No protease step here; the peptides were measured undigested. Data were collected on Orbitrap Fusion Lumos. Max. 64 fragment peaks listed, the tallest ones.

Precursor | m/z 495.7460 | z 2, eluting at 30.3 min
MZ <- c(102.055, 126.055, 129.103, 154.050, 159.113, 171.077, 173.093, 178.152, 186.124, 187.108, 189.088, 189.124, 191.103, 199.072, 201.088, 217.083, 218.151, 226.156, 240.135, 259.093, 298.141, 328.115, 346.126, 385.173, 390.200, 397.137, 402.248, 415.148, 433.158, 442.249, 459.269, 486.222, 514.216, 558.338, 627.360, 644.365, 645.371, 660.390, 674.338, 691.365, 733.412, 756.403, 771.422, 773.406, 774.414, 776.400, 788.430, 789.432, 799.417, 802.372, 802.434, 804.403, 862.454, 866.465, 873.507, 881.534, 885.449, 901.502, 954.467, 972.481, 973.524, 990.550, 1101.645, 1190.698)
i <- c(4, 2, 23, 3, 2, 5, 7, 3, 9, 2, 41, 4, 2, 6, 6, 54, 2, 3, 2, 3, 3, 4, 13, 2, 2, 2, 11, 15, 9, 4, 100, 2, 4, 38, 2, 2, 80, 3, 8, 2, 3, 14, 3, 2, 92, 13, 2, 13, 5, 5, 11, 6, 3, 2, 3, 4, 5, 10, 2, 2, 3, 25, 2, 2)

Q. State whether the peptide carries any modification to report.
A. No, there is none to report.

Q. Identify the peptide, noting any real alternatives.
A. SEESVGGRVA (99%)

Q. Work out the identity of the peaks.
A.
102.055: immonium E
159.113: internal SV-28
187.108: internal SV
189.088: a2
189.124: y2
199.072: b2-18
217.083: b2
259.093: internal EE
328.115: b3-18
346.126: b3
402.248: y4
415.148: b4-18
433.158: b4
459.269: y5
514.216: b5-18
558.338: y6
627.360: y7-18
645.371: y7
756.403: y8-18
774.414: y8
802.372: b8
885.449: y9-18

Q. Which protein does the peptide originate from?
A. LIM domain and actin-binding protein 1 (LIMA1, Q9UHB6), residues 622 to 631.

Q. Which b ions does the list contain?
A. b2, b3, b4 and b8.